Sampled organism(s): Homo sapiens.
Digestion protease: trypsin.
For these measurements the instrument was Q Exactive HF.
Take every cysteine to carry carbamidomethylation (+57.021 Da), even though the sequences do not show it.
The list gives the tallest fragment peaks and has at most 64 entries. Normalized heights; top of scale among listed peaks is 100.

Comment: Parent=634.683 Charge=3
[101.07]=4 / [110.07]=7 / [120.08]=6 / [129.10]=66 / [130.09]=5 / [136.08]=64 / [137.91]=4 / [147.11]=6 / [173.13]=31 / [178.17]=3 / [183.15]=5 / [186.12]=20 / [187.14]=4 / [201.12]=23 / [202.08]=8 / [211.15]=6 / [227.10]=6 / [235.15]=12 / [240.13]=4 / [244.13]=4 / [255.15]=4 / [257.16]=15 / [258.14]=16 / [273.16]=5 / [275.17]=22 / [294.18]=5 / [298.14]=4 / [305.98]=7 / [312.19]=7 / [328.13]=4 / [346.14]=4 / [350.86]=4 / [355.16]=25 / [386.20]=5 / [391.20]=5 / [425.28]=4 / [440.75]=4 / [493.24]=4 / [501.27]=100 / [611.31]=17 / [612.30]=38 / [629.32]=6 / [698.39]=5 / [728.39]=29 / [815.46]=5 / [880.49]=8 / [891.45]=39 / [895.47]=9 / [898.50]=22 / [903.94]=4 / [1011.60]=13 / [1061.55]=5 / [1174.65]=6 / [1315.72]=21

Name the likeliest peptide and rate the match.
ISNSGKPLTIYVQPEQK (99%)

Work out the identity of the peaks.
101.07 (imm(Q)), 129.10 (y1-H2O), 130.09 (y1-NH3), 136.08 (imm(Y)), 147.11 (y1), 173.13 (a2), 183.15 (internal PL-CO), 186.12 (internal GK), 201.12 (b2), 202.08 (internal SN), 211.15 (internal PL), 227.10 (internal PE), 255.15 (internal SGK-H2O), 257.16 (y2-H2O), 258.14 (y2-NH3), 273.16 (internal SGK), 275.17 (y2), 294.18 (internal PLT-H2O), 298.14 (b3-NH3), 312.19 (internal PLT), 346.14 (internal SNSG), 355.16 (internal QPE), 386.20 (y3-H2O), 391.20 (internal YVQ), 425.28 (internal PLTI), 440.75 (b9-H2O 2+), 501.27 (y4), 611.31 (y5-H2O), 612.30 (y5-NH3), 629.32 (y5), 728.39 (y6), 880.49 (b9-H2O), 891.45 (y7), 898.50 (b9), 1174.65 (b11), 1315.72 (y11)

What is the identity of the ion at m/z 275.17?
m/z 275.17 corresponds to y2, i.e. the last 2 residues (QK), charge 1+.